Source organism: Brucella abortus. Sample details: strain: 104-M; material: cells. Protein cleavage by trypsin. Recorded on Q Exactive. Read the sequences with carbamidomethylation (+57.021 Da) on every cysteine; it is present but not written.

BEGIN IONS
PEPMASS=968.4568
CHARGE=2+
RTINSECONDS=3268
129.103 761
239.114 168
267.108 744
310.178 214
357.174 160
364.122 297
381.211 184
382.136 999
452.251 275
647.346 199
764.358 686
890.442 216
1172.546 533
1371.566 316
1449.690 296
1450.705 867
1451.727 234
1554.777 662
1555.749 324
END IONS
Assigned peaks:
382.136 → b3
129.103 → y1-H2O
267.108 → b2
764.358 → b7
1554.777 → y14
1172.546 → y10
1371.566 → b12
364.122 → b3-H2O
452.251 → y4
310.178 → y2
381.211 → y3
239.114 → a2
Peptide call: HEDPTAISEEDFIAAYK (highly likely)
Mods: none; Chemical formula: C86H126N20O31; Precursor error: +4.8 ppm; Intensity explained: 72%; Cleavages seen: 7 of 16; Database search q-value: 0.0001; Taxon: Brucella abortus; Measured neutral mass: 1934.899 Da